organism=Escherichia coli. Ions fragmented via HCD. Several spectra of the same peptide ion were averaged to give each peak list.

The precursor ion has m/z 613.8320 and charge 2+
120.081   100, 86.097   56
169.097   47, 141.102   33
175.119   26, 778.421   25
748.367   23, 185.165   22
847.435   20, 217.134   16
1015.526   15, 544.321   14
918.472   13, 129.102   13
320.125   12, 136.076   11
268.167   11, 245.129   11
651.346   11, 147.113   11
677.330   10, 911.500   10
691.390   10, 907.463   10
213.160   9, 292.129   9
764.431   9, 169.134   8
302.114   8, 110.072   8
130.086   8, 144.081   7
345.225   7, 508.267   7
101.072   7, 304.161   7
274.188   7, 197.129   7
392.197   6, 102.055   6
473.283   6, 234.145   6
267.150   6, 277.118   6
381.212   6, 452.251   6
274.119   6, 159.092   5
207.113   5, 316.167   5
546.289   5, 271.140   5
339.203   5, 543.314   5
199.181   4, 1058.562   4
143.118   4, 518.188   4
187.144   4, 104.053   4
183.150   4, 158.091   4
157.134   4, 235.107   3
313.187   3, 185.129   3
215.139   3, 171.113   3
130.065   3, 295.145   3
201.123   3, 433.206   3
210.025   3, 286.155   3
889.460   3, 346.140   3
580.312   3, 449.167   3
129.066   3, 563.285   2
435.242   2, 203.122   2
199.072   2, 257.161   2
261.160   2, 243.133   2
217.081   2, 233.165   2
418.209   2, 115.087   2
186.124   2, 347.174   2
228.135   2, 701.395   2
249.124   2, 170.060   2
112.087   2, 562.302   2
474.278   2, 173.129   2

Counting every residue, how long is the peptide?
Residue count: 11.

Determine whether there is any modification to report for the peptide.
No, none to report.

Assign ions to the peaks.
147.11 [y1], 234.15 [y2], 381.21 [y3], 452.25 [y4], 580.31 [y5], 651.35 [y6], 764.43 [y7], 911.50 [y8], 1058.56 [y9], 169.10 [b2], 316.17 [b3], 129.10 [y1-H2O], 130.09 [y1-NH3], 562.30 [y5-H2O], 563.29 [y5-NH3], 141.10 [a2], 271.14 [int AQA], 313.19 [int LAQ], 347.17 [int QAF], 392.20 [int PFF], 418.21 [int AQAF], 86.10 [immonium L/I], 101.07 [immonium Q], 120.08 [immonium F]

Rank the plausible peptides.
* APFFLAQAFSK: confident, 99%

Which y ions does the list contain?
y1, y2, y3, y4, y5, y6, y7, y8 and y9.